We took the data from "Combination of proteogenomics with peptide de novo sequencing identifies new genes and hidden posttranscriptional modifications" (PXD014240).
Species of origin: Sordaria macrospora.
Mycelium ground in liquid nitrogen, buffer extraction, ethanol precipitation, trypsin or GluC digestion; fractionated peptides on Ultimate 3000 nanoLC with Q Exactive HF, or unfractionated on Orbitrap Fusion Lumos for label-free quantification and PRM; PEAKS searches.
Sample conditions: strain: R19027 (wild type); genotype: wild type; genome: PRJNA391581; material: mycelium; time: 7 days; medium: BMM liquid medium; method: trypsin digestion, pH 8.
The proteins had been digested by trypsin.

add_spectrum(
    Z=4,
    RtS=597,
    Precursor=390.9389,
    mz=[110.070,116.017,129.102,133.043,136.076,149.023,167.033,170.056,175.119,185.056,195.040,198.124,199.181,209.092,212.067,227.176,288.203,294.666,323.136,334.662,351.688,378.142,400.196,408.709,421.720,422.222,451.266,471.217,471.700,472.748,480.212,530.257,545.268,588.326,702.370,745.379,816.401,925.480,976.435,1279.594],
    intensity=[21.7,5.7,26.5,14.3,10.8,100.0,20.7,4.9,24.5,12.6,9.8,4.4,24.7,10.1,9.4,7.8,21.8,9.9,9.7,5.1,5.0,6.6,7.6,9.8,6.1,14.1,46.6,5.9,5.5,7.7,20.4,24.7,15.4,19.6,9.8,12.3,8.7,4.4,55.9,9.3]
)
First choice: DNNKLC[+57.0215]NNHYLR 99%
PTMs: carbamidomethylation on C6
Elemental formula: C64H101N23O21S
Mass error: +0.1 ppm
Explained intensity: 48%
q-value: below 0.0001
Organism: Sordaria macrospora
Precursor neutral mass: 1559.726 Da
Order taken from the database: D1-K4
Ions assigned:
- 175.119: y1
- 288.203: y2
- 451.266: y3
- 588.326: y4
- 294.666: y4 2+
- 702.370: y5
- 351.688: y5 2+
- 816.401: y6
- 408.709: y6 2+
- 976.435: y7
- 545.268: y8 2+
- 400.196: y6-NH3 2+
- 480.212: y7-NH3 2+
- 212.067: b2-H2O
- 110.070: imm. H
- 133.043: imm. C(cam)
- 136.076: imm. Y